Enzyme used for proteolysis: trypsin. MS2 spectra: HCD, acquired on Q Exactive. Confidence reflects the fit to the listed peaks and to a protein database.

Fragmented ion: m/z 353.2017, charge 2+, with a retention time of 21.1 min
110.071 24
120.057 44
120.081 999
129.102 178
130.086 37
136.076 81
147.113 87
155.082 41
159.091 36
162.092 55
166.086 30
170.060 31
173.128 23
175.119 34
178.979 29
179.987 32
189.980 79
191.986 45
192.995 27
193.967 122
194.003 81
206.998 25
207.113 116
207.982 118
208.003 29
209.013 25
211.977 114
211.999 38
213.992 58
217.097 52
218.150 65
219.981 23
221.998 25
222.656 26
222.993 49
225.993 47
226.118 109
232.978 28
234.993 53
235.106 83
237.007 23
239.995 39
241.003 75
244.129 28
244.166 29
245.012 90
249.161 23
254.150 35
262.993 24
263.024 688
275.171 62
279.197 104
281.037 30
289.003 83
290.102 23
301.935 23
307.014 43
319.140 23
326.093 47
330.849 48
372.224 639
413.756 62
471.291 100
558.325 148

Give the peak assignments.
imm. F: 120.081
y4: 372.224
y1-H2O: 129.102
y6: 558.325
a2: 207.113
int(PGA): 226.118
y5: 471.291
y1: 147.113
b2: 235.106
y2: 218.150
y3: 275.171
b2-H2O: 217.097
int(PG): 155.082
y1-NH3: 130.086
int(VPG): 254.150

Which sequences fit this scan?
FSVPGAK
Confidence: confident